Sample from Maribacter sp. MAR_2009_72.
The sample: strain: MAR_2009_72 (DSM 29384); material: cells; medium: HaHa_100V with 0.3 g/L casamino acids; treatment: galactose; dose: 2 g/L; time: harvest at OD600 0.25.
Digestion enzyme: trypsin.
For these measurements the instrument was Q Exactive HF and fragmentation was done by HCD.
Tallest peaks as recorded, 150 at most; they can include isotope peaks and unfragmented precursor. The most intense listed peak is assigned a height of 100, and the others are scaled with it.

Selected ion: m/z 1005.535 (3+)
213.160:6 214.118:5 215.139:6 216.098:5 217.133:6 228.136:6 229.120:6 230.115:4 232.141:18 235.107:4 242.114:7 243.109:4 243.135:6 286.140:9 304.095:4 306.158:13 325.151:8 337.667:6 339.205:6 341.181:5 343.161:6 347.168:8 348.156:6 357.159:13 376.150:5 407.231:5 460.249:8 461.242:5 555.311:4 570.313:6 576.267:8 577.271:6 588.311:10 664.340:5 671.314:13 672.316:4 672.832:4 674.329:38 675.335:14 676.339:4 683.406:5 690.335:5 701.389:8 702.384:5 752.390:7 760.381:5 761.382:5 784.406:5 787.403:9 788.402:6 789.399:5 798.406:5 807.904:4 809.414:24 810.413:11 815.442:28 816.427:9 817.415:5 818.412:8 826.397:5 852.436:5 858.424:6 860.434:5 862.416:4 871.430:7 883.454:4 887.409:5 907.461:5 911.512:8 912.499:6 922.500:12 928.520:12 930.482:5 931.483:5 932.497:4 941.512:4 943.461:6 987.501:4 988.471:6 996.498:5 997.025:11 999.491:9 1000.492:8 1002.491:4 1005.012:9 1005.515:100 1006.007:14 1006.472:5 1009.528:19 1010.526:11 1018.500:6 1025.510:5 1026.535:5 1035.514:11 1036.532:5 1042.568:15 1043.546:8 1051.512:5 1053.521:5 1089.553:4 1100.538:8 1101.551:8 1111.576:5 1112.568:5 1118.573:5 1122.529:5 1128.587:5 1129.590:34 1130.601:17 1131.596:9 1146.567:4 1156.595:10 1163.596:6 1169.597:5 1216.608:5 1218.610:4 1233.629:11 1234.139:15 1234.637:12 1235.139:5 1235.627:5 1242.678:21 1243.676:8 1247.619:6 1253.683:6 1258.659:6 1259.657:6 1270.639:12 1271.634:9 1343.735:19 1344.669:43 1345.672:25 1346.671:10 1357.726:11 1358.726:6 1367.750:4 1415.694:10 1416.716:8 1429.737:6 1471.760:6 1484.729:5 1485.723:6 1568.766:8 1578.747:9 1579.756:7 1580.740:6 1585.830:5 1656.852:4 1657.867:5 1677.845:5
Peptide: LKNDLVEVFEAVANQTLSNIDLQLDGR (90%)
Modified residues: none; Chemical formula: C131H216N36O45; Calculated mass: 3013.5720 Da; Bonds covered: 11 of 26; Observed mass: 3013.583 Da
Peak identities: 232.14 = y2 | 286.14 = y5-NH3++ | 339.21 = b3-NH3 | 347.17 = y3 | 460.25 = y4 | 588.31 = y5 | 664.34 = y12-NH3++ | 683.41 = b6 | 701.39 = y6 | 798.41 = y7-H2O | 816.43 = y7 | 911.51 = b8 | 1026.54 = y9-NH3 | 1043.55 = y9 | 1112.57 = y10-H2O | 1169.60 = b10-H2O | 1258.66 = b11 | 1259.66 = b11 isotope | 1357.73 = b12 | 1358.73 = b12 isotope | 1657.87 = y15